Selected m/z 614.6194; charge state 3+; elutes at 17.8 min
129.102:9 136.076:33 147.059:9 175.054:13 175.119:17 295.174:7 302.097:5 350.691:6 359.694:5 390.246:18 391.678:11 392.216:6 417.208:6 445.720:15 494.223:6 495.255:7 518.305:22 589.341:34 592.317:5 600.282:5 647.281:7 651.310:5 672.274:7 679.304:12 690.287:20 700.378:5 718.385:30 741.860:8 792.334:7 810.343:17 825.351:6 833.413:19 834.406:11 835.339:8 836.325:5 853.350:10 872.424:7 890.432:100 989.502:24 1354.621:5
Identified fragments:
- y1 +R, 175.119
- y3 +SK, 390.246
- y4 +Q, 518.305
- y5 +A, 589.341
- y5++, 295.174
- y6 +E, 718.385
- y6++, 359.694
- y7 +D, 833.413
- y7++, 417.208
- y8 +G, 890.432
- y8++, 445.720
- y9 +V, 989.502
- y9++, 495.255
- y12 +DSY, 1354.621
- y13++ +K, 741.860
- y15++ +GQ, 834.406
- b1 +[Carbamyl]-M, 175.054
- b6, 690.287
- b7 +Y, 853.350
- y6-H2O, 700.378
- y6-H2O++, 350.691
- y8-H2O, 872.424
- b6-H2O, 672.274
- b7-H2O, 835.339
- b7-NH3, 836.325
- a1, 147.059
- a7, 825.351
- internal GDE, 302.097
- internal KDSY, 494.223
- Y immonium, 136.076
Likeliest peptide: [Carbamyl]-MGQKDSYVGDEAQSKR
Confidence: 99%
Calculated mass: 1840.8374 Da; Precursor mass error: -0.5 ppm; Intensity explained: 85%; Cleavages seen: 12 of 15; Precursor neutral mass: 1840.836 Da; Stretches of unproven order: G2-Q3, D5-S6, S14-K15

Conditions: Organism of origin: Homo sapiens. Sample conditions: clinical group: histologically normal; time: adult; material: natural killer cells; extract: basic reversed-phase peptide fractionation; method: basic reversed-phase fractionation, LTQ Orbitrap Elite; fraction: 02. The spectra were recorded with HCD fragmentation.